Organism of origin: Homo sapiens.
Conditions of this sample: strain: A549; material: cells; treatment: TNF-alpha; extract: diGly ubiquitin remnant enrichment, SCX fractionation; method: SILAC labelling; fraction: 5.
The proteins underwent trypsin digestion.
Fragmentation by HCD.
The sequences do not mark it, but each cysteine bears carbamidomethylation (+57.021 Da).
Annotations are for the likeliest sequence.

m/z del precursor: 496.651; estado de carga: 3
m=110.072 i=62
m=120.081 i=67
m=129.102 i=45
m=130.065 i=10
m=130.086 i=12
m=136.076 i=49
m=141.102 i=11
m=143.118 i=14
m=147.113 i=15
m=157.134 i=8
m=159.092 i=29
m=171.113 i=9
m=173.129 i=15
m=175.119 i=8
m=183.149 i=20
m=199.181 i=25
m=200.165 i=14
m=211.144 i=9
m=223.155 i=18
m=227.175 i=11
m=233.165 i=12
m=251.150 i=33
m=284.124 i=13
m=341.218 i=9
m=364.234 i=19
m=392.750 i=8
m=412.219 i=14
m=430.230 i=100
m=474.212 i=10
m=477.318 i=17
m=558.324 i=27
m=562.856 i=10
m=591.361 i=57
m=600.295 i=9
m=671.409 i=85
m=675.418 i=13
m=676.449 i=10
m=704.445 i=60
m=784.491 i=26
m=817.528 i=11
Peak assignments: y(1) (147.113), y(4) (430.230), y(5) (558.324), y(6) (671.409), y(7) (784.491), y(7)++ (392.750), y(10)++ (562.856), b(2) (251.150), b(3) (364.234), b(4) (477.318), b(5) (591.361), b(6) (704.445), b(7) (817.528), y(1)-H2O (129.102), y(1)-NH3 (130.086), y(4)-H2O (412.219), a(2) (223.155), a(6) (676.449), int(LI-CO) (199.181), int(LI) (227.175), int(PGE) (284.124), int(ILN) (341.218), imm. H (110.072)
Possible identities:
  HLILNLILKPGEK | 99%
Chemical formula: C70H122N18O17
Calculated mass: 1486.9235 Da
Share of listed intensity explained: 69%
Bonds covered: 9 of 12
Protein: Transmembrane protein 131 (TMEM131, Q92545)
Protein positions: 923-935
Observed mass: 1486.931 Da
Order not fixed by the main ion series: H1-L2, P10-E12